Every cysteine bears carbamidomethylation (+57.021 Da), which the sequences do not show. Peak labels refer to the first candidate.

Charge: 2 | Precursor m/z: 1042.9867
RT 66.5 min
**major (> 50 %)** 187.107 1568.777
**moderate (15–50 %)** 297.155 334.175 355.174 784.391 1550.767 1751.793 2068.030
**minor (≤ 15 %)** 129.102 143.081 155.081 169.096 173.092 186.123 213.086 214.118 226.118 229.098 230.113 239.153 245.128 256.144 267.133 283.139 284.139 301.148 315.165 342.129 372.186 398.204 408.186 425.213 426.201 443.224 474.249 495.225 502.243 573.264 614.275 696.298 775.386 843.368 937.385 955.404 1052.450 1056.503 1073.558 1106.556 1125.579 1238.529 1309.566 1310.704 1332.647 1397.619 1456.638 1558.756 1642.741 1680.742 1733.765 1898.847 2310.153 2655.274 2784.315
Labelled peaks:
* 187.107 = y2
* 334.175 = y3
* 1642.741 = y15
* 143.081 = b2
* 214.118 = b3
* 315.165 = b4
* 443.224 = b5
* 1397.619 = b14
* 1680.742 = b16
* 1751.793 = b17
* 1898.847 = b18
* 169.096 = y2-H2O
* 297.155 = b4-H2O
* 425.213 = b5-H2O
* 426.201 = b5-NH3
* 1733.765 = b17-H2O
* 186.123 = a3
* 283.139 = internal ATQ-H2O
* 301.148 = internal ATQ
* 342.129 = internal PDE
* 355.174 = internal PWA
* 372.186 = internal AATQ
* 398.204 = internal ATQP
* 502.243 = internal PWAF
* 614.275 = internal PDGKDT
* 696.298 = internal PDEPWA
Proposed peptides:
1. AAATQPDGKDTPDEPWAFPA, probability 90%
PTMs: none
Precursor error: +4.9 ppm
Share of listed intensity explained: 44%
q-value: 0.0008
From protein: Staphylococcal nuclease domain-containing protein 1 (Snd1, Q78PY7)
Protein positions: 63-82
Precursor neutral mass: 2083.959 Da
Order not shown by the fragments: P6-E14, P15-W16, P19-A20

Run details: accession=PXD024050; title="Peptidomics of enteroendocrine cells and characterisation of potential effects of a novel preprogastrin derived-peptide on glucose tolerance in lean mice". Taxon: Mus musculus. Enzyme: none (no digestion step). Instrument: Q Exactive.